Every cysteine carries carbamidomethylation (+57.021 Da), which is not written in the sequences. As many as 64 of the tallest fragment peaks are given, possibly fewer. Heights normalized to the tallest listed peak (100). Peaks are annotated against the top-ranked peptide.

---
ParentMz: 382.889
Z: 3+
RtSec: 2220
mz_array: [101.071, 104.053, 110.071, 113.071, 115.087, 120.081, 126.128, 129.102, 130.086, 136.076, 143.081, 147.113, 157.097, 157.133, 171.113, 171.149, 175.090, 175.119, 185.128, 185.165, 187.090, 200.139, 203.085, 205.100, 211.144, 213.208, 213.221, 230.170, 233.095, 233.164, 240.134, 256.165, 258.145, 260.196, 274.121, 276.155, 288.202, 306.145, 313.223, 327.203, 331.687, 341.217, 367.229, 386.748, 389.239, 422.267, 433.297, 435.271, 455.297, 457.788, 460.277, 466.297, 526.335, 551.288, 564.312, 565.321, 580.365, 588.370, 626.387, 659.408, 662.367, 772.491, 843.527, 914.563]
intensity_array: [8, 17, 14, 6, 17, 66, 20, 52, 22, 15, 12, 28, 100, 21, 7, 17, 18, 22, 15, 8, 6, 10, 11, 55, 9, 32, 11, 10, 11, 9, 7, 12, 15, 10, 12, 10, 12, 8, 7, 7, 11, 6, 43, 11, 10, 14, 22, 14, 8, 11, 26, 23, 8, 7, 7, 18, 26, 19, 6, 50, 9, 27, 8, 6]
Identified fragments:
  147.113 y1
  276.155 y2
  389.239 y3
  460.277 y4
  588.370 y5
  659.408 y6
  772.491 y7
  386.748 y7++
  843.527 y8
  422.267 y8++
  914.563 y9
  457.788 y9++
  233.095 b2
  129.102 y1-H2O
  130.086 y1-NH3
  258.145 y2-H2O
  205.100 a2
  256.165 int(AAL)
  274.121 int(MAA)
  313.223 int(LAK)
  327.203 int(AALA)
  104.053 imm(M)
Call: TMAALAKAIEK [99%]
Modifications: none | Molecular formula: C50H91N13O15S | Theoretical neutral mass: 1145.6478 Da | Share of listed intensity explained: 38% | Residues whose order the peaks leave open: T1-M2

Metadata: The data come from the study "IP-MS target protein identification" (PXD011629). Sample conditions: material: SDS-PAGE gel band of immunoprecipitate; treatment: immunoprecipitation with monoclonal antibody; extract: antibody pull-down, in-gel digest. The proteins had been digested by trypsin. Method used for fragmentation: HCD.